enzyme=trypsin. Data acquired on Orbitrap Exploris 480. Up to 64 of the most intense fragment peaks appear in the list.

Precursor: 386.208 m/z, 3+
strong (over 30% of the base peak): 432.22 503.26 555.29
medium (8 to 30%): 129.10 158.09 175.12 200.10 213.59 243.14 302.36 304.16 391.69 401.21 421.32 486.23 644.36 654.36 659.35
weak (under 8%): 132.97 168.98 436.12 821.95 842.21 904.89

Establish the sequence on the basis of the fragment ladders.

The precursor has m/z 386.208 and charge 3+, which gives a neutral mass of 1155.602 Da.

Reading from the C-terminal end, the y series starts at water plus a proton (19.018):
y1 175.12: +156.10 = R
y2 304.16: +129.04 = E
y3 432.22: +128.06 = Q
y4 503.26: +71.04 = A
y? 659.35: +156.09 = possibly R, or G + V
The last y ion falls 497.26 short of MH+, which corresponds to residues left unassigned

b series from the N-terminal end, starting value H+ (1.007):
b2 243.14: +242.13 = possibly E + L/I, or K + N
b4 401.21: +158.07 = possibly A + S, or G + T
b6 555.29: +154.08 = possibly G + P
b7 654.36: +99.07 = V

Across the two ladders, b 401.21 to the complement of y 659.35: 97.06 = P
Across the two ladders, b 555.29 to the complement of y 659.35: 57.02 = G

Reading, N- to C-terminus: [242.13 Da][158.07 Da]PGVAQER (unresolved stretches are given as masses).

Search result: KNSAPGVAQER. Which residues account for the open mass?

Gap 242.13 -> KN (242.138)
Gap 158.07 -> SA (158.069)
The whole peptide comes to 1155.600 Da, against 1155.602 measured.

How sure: 99%
Marked peaks: {"y4": 503.26, "y3": 432.22, "b6": 555.29, "y1": 175.12, "y2": 304.16, "y6": 659.35, "b7": 654.36, "b4": 401.21, "b2": 243.14, "y4-NH3": 486.23, "internal AQ": 200.10, "y1-NH3": 158.09}